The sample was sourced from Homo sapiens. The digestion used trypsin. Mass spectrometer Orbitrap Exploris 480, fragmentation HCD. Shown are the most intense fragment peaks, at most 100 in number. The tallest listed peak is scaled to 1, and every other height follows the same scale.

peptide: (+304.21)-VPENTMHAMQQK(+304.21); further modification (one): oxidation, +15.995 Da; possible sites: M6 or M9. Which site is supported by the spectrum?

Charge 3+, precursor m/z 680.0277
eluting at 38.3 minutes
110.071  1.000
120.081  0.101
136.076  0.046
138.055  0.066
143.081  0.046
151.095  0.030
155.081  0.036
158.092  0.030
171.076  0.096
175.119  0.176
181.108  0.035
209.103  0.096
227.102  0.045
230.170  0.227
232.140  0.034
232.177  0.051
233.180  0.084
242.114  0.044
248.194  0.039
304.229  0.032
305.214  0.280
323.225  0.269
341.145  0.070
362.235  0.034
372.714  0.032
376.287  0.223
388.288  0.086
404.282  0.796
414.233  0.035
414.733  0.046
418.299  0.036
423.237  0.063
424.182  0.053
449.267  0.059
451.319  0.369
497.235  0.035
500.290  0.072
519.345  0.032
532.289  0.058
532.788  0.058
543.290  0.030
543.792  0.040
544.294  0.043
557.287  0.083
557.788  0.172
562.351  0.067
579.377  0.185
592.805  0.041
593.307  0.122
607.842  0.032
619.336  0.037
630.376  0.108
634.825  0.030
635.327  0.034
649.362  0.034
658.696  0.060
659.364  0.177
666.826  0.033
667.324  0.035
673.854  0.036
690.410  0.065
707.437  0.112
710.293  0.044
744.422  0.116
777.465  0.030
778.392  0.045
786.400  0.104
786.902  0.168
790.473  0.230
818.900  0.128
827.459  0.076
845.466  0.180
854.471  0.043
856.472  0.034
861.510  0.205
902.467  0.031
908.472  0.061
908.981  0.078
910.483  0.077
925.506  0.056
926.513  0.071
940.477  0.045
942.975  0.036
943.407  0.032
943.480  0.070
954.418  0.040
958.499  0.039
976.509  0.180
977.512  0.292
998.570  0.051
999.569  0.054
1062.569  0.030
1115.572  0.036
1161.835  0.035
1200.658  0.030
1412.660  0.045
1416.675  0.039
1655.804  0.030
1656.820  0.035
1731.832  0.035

The site that agrees with b7++ at 557.287, y5 at 925.506 and b6 at 976.509 is M9 and not M6. The modification is placed on M9, which gives (+304.21)-VPENTMHAM(+15.99)QQK(+304.21).

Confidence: 0.99
Peak labels:
| m/z | ion |
|---|---|
| 110.071 | immonium H |
| 404.282 | b1 |
| 451.319 | y1 |
| 305.214 | tag ion |
| 790.473 | y4-CH4SO |
| 376.287 | a1 |
| 861.510 | y5-CH4SO |
| 579.377 | y2 |
| 976.509 | b6 |
| 845.466 | b5 |
| 744.422 | b4 |
| 707.437 | y3 |
| 630.376 | b3 |
| 209.103 | int(HA) |
| 557.287 | b7++ |
| 827.459 | b5-H2O |
| 341.145 | int(PEN) |
| 562.351 | y2-NH3 |
| 690.410 | y3-NH3 |
| 658.696 | p-CH4SO+++ |
| 925.506 | y5 |
| 999.569 | y6-CH4SO iso1 |
| 998.570 | y6-CH4SO |
| 227.102 | int(PE) |
| 710.293 | int(PENTMH) |
| 854.471 | y4 |
| 592.805 | b8++ |
| 958.499 | b6-H2O |
| 181.108 | int(HA-CO) |
| 1062.569 | y6 |